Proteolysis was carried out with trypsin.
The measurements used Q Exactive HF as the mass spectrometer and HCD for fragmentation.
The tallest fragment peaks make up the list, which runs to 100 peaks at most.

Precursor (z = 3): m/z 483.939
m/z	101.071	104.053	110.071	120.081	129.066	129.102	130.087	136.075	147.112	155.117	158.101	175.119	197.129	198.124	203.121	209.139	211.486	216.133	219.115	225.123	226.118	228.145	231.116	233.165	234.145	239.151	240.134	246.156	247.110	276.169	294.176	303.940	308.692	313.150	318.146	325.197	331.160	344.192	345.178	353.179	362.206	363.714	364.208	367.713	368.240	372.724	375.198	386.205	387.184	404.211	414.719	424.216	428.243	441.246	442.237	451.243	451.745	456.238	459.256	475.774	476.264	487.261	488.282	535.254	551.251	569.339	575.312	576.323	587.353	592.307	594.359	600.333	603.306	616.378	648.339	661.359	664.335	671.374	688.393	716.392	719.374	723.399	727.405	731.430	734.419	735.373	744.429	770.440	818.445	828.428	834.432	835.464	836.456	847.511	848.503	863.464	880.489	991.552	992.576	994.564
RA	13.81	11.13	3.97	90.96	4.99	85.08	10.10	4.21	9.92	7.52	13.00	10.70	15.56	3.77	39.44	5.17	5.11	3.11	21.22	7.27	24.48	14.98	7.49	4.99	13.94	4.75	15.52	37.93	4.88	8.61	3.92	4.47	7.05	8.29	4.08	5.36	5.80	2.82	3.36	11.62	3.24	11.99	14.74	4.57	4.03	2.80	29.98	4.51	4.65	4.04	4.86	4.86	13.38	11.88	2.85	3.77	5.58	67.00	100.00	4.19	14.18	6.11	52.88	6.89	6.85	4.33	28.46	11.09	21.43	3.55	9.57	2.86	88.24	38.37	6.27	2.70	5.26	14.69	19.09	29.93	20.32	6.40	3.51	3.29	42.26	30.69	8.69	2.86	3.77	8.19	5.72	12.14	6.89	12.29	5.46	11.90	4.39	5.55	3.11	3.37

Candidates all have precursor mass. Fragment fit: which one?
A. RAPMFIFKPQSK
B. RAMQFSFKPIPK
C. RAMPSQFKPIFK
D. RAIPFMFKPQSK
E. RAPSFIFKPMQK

Option: A; peptide: RAPMFIFKPQSK. Count the b and y ions that match: 17 for A, 2 for B, 5 for C, 12 for D and 3 for E.

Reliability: very strong
What each peak is: y4 (459.26), F immonium (120.08), b5 (603.31), y1-H2O (129.10), b4 (456.24), y6 (734.42), b6 (716.39), a5 (575.31), internal PQ (226.12), y5 (587.35), a6 (688.39), b2 (228.15), y2 (234.15), Q immonium (101.07), a4 (428.24), y7 (847.51), a7 (835.46), b7 (863.46), y4-H2O (441.25), M immonium (104.05), y1-NH3 (130.09), y1 (147.11), internal FK (276.17), internal PQS (313.15), b8 (991.55), b3 (325.20), y6^2 (367.71), y5-H2O (569.34), y5^2 (294.18), internal PQ-CO (198.12), y8 (994.56), y3-NH3 (345.18), y3 (362.21), y2-H2O (216.13), y3-H2O (344.19)
Likely interfering peptide: M[+15.9949]VALMQEK (2+, m/z 483.24): b2 (247.11), b3 (318.15), y3 (404.21), y4 (535.25), y5 (648.34), y6 (719.37), y7 (818.45)